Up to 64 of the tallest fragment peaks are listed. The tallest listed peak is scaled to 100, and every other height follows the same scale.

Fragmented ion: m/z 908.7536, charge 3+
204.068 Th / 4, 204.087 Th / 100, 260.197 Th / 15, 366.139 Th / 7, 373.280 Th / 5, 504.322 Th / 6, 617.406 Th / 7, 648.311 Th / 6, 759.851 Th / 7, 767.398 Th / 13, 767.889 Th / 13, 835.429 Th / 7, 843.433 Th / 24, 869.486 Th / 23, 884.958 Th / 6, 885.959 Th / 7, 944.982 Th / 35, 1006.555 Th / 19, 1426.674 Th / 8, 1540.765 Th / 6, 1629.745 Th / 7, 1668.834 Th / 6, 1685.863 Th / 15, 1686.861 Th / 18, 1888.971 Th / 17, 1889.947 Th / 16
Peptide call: YNTSTLHHDIMLLK carrying about 1038 Da of N-glycan of unsettled composition
Match confidence: high, 90%
Fragment ions: 204.087 HexNAc; 944.982 Y1^2+; 843.433 Y0^2+; 869.486 y7; 1006.555 y8; 1686.861 Y0 13C; 260.197 y2; 1685.863 Y0; 1426.674 b12; 366.139 HexHexNAc; 617.406 y5; 504.322 y4; 373.280 y3

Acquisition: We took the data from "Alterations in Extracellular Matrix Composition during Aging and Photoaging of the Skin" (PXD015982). The origin of the sample is Homo sapiens. Sample conditions: material: skin, inner arm (sun-protected); extract: cellular fraction (NaCl/CHAPS). The protease here was trypsin. Spectra were acquired on LTQ Orbitrap Velos.